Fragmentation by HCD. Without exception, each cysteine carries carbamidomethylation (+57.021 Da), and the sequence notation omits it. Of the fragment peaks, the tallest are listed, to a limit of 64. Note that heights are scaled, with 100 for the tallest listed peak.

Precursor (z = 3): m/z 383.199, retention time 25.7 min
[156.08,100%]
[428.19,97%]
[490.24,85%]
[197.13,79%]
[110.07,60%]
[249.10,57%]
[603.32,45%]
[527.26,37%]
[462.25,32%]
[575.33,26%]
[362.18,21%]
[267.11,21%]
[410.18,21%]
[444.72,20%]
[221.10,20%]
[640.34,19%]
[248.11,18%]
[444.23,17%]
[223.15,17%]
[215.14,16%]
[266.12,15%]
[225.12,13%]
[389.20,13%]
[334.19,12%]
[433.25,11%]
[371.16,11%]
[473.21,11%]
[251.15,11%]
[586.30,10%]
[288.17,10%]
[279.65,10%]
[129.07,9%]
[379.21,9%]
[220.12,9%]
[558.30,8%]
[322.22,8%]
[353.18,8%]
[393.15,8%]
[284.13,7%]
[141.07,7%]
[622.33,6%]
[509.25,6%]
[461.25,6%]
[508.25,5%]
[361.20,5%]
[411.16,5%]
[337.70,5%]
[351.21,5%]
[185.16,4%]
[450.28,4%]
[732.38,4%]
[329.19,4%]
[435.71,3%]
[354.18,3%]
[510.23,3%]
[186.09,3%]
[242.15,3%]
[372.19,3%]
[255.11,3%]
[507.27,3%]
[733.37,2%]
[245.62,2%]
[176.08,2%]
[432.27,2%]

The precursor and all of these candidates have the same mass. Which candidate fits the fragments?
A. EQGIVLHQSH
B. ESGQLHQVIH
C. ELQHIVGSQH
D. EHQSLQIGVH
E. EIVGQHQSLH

The peptide is ELQHIVGSQH (C). Matched b and y ions stand at 3 for A, 1 for B, 9 for C, 3 for D and 1 for E.

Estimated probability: 99%
Labelled peaks:
110.07  imm. H
156.08  y1
186.09  y3(2+)
215.14  a2
223.15  int(HI-28)
225.12  b2-18
242.15  int(LQ)
245.62  b4-18(2+)
251.15  int(HI)
266.12  y2-18
267.11  y2-17
284.13  y2
353.18  b3-18
371.16  y3
372.19  int(VGSQ)
379.21  int(LQH)
389.20  y7(2+)
410.18  y4-18
411.16  y4-17
428.19  y4
444.23  y8-18(2+)
444.72  y8-17(2+)
490.24  b4-18
508.25  b4
509.25  y5-18
510.23  y5-17
527.26  y5
603.32  b5-18
622.33  y6-18
640.34  y6